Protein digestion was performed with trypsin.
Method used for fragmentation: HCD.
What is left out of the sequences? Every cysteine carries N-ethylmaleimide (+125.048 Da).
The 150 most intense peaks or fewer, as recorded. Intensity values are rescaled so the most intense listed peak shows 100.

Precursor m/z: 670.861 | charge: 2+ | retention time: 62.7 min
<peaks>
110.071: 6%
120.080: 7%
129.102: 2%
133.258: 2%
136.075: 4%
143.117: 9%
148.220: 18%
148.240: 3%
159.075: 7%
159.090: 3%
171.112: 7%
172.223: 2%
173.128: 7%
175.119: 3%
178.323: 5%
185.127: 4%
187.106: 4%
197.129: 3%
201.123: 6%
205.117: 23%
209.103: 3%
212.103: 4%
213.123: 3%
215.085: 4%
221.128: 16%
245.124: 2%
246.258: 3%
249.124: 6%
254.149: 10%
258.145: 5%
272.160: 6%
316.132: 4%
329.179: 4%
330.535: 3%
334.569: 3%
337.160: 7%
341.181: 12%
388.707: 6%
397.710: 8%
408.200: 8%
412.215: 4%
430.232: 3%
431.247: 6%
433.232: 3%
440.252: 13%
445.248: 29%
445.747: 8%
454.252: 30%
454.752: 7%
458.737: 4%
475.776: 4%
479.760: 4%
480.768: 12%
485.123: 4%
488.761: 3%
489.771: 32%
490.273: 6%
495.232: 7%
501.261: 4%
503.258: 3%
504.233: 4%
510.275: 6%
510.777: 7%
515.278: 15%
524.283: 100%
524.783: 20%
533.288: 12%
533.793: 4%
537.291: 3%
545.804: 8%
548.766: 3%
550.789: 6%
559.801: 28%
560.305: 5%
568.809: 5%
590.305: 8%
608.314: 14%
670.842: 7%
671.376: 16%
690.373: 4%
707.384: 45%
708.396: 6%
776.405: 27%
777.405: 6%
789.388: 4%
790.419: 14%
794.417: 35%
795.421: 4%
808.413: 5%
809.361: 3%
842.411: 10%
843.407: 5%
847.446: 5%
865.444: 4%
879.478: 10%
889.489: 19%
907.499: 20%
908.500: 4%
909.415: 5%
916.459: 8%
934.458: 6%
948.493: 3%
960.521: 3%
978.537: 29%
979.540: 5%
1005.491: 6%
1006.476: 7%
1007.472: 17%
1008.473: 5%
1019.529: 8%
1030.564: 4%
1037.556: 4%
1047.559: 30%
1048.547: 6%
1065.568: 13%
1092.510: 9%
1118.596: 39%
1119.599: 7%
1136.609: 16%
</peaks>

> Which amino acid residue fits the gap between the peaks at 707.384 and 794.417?
The step is 87.033; serine (S) has residue mass 87.032 and matches it.

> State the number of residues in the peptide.
14 residues long.

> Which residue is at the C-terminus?
Serine [S].

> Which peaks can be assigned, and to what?
110.071: imm. H | 143.117: int AV-CO | 159.075: int AS | 171.112: int AV | 173.128: int SL-CO | 185.127: int LA | 187.106: y_2-H2O | 201.123: int SL | 205.117: y_2 | 209.103: int HA | 254.149: int ASL-H2O | 258.145: y_3-H2O | 272.160: int ASL | 329.179: int ASAV | 337.160: b_3 | 388.707: b_8-H2O 2+ | 397.710: b_8 2+ | 408.200: b_4 | 445.248: b_9-H2O 2+ | 445.747: b_9-H2O 2+ isotope | 454.252: b_9 2+ | 454.752: b_9 2+ isotope | 480.768: b_10-H2O 2+ | 489.771: b_10 2+ | 490.273: b_10 2+ isotope | 495.232: b_5 | 524.283: b_11-H2O 2+ | 524.783: b_11-H2O 2+ isotope | 533.288: b_11 2+ | 533.793: b_11 2+ isotope | 559.801: b_12-H2O 2+ | 560.305: b_12-H2O 2+ isotope | 568.809: b_12 2+ | 590.305: b_6-H2O | 608.314: b_6 | 707.384: b_7 | 776.405: b_8-H2O | 777.405: b_8-H2O isotope | 794.417: b_8 | 795.421: b_8 isotope | 889.489: b_9-H2O | 907.499: b_9 | 908.500: b_9 isotope | 960.521: b_10-H2O | 978.537: b_10 | 979.540: b_10 isotope | 1047.559: b_11-H2O | 1048.547: b_11-NH3 | 1065.568: b_11 | 1118.596: b_12-H2O | 1119.599: b_12-H2O isotope | 1136.609: b_12

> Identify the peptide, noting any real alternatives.
AQHASLVSLASAVS
Posterior probability: 99%

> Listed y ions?
y2.